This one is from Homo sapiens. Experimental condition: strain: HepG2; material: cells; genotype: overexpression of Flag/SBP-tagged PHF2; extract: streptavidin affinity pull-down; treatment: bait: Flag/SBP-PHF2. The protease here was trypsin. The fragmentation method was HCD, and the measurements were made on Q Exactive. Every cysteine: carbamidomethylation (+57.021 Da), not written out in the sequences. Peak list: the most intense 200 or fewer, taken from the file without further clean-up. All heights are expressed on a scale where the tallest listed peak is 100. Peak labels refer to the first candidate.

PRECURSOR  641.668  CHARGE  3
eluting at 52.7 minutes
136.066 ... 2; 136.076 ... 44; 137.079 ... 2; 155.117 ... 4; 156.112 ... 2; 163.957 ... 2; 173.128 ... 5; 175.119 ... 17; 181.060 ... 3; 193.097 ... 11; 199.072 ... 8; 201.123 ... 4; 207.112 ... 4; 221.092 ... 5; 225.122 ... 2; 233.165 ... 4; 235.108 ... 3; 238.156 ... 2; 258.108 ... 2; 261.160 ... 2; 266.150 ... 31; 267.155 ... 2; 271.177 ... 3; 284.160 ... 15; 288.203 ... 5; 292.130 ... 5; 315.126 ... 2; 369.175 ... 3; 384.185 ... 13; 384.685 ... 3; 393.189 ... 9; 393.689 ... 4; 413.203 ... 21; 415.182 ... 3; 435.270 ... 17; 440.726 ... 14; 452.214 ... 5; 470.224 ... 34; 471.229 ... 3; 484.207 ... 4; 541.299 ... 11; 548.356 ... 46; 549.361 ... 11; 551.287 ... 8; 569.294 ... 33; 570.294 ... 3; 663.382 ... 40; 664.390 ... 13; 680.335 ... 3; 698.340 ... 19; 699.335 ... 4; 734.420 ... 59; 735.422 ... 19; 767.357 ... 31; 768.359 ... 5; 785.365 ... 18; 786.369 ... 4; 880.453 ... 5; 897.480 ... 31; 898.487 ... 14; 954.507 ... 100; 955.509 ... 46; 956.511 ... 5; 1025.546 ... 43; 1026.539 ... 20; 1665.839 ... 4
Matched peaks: y8 954.507; y6 734.420; y8 13C 955.509; y4 548.356; imm(Y) 136.076; y9 1025.546; y5 663.382; b4 470.224; b5 569.294; y7 897.480; b7-H2O 767.357; b2-H2O 266.150; b3 413.203; b6 698.340; y6 13C 735.422; b7 785.365; y1 175.119; y3 435.270; b2 284.160; y7 13C 898.487; y7-NH3++ 440.726; y5 13C 664.390; internal GY-CO 193.097; y4 13C 549.361; a5 541.299; b5-H2O 551.287; internal SL-CO 173.128; y8 13C2 956.511; internal GY 221.092; y2 288.203; b4-H2O 452.214; internal AGY 292.130; b7-H2O 13C 768.359; b7 13C 786.369; internal YA-CO 207.112; internal SL 201.123; internal IF-CO 233.165; y2-NH3 271.177; b5 13C 570.294; internal EGVE 415.182; internal YA 235.108; b4 13C 471.229; internal IF 261.160; b2-H2O 13C 267.155; internal QE 258.108; imm(Y) 13C 137.079
Top candidate: [+42.0106]-IQEGVESLAGYADIFLR
Est. probability: 85%
PTMs: acetylation on the N-terminus
Chemical formula: C87H135N21O28
Theoretical neutral mass: 1921.9785 Da
Bond coverage: 15 of 16
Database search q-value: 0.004
Taxon: Homo sapiens
Observed mass: 1921.982 Da
Order not shown by the fragments: I1-Q2